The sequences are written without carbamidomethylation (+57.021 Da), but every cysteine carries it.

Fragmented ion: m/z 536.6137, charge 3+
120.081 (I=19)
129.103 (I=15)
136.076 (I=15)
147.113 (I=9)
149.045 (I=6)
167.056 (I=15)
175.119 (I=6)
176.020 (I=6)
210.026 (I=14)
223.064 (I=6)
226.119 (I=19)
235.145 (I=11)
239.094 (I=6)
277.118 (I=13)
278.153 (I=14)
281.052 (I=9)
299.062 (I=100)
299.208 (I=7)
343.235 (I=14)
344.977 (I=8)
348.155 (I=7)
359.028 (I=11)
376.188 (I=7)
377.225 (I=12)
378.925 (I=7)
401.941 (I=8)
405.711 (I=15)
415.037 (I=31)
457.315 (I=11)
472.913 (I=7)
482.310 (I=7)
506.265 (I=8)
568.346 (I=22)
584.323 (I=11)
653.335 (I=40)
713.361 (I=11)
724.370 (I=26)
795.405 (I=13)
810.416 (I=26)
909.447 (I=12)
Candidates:
* KTLPQMNAAFEVMK (confidence 0.99)
Bonds covered: 10 of 13; Taxon: Verticillium dahliae; Order not shown by the fragments: K1-L3, P4-Q5
Interpreted peaks: 653.335 = y5 | 724.370 = y6 | 568.346 = b5 | 120.081 = F immonium | 129.103 = y1-H2O | 343.235 = b3 | 278.153 = y2 | 795.405 = y7 | 909.447 = y8 | 377.225 = y3 | 147.113 = y1 | 506.265 = y4 | 376.188 = int. FEV | 348.155 = int. AFE

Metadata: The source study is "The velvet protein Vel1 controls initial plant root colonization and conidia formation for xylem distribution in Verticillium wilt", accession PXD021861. The sample under study is from Verticillium dahliae JR2. Sample conditions: strain: JR2; material: mycelium; medium: potato dextrose medium; time: 72 h growth; extract: GFP-Trap affinity pull-down. The protease used was trypsin. Recorded on Q Exactive HF. Multiply charged fragments may be listed at their singly charged m/z, since the data were charge-deconvoluted.